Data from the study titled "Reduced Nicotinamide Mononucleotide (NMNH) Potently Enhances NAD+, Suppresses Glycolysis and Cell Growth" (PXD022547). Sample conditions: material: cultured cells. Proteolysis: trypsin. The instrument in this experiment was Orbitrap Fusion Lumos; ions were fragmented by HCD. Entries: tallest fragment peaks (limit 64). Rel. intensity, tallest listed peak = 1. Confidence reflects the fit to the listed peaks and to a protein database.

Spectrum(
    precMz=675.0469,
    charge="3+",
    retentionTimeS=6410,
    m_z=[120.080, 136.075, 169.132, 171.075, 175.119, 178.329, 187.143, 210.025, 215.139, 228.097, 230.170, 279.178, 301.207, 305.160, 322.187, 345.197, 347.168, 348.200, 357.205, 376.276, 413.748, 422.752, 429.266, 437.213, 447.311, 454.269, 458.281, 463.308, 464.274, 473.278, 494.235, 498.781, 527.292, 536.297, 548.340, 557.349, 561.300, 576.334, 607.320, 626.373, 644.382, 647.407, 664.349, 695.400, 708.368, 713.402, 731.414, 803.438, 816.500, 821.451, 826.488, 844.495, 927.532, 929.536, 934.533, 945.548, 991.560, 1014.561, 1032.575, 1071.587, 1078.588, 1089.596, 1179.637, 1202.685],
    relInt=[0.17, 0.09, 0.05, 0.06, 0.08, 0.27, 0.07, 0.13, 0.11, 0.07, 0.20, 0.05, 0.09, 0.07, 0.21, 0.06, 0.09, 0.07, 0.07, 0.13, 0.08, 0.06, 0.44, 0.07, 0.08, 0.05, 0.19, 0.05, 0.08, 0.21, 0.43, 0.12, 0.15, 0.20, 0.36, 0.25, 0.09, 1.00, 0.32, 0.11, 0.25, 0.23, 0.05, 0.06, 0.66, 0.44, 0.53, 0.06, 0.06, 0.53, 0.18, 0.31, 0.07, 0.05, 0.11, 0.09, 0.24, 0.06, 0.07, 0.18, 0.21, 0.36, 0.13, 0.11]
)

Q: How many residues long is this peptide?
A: The peptide is 17 residues long.

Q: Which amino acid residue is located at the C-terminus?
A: Phenylalanine (F)

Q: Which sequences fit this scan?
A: (+229.16)-DLVSSLTSGLLTIGDRF (0.99)

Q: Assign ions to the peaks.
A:
708.37  y_6
731.41  b_5
821.45  y_7
713.40  b_5-H2O
494.24  y_4
1089.60  b_9
607.32  y_5
844.50  b_6
557.35  b_3
644.38  b_4
991.56  y_9
322.19  y_2
1078.59  y_10
230.17  tag ion
458.28  b_2
826.49  b_6-H2O
1071.59  b_9-H2O
120.08  Imm-F
1179.64  y_11
1202.69  b_10
934.53  y_8
626.37  b_4-H2O
215.14  internal LT
945.55  b_7
927.53  b_7-H2O
1032.58  b_8
437.21  y_3
305.16  y_2-NH3
187.14  internal LT-CO
345.20  b_1
1014.56  b_8-H2O
803.44  y_7-H2O
816.50  a_6
929.54  b_16 2+

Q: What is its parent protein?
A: ATP-citrate synthase (ACLY, P53396), residues 919 to 935.

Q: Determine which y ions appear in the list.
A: y2, y3, y4, y5, y6, y7, y8, y9, y10 and y11.

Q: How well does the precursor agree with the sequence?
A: Using the theoretical m/z of 675.0473, one obtains an error of -0.6 ppm.